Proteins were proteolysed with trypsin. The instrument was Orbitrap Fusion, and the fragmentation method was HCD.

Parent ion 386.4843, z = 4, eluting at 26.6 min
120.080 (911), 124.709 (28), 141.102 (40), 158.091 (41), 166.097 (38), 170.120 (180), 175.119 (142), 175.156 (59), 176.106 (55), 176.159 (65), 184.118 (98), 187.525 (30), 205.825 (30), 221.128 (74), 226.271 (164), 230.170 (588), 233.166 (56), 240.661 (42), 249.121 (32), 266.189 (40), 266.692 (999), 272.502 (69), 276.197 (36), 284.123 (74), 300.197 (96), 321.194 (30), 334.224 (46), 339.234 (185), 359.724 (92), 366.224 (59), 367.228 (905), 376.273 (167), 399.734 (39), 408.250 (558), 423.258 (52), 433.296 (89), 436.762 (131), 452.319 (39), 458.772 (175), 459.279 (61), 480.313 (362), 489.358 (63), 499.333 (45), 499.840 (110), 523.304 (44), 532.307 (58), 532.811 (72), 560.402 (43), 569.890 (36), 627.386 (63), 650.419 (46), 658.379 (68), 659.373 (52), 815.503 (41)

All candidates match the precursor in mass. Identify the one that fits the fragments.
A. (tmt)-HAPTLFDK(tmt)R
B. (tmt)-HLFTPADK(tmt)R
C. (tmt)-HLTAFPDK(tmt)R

B - (tmt)-HLFTPADK(tmt)R. b and y ions with a match: 4 for A, 12 for B and 7 for C.

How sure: near certain, 99%
Fragment ions: y2(2+) 266.692 | imm F 120.080 | b1 367.228 | whole tag 230.170 | y5(2+) 408.250 | b2 480.313 | a1 339.234 | y6(2+) 458.772 | y1 175.119 | b1(2+) 184.118 | y4(2+) 359.724 | internal-FT-CO 221.128 | internal-PAD 284.123 | y7(2+) 13C 532.811 | y5(3+) 272.502 | b3 627.386 | y7(2+) 532.307 | y7-H2O(2+) 523.304 | b2(2+) 240.661 | y1-NH3 158.091 | y5-NH3(2+) 399.734 | a2 452.319 | internal-FT 249.121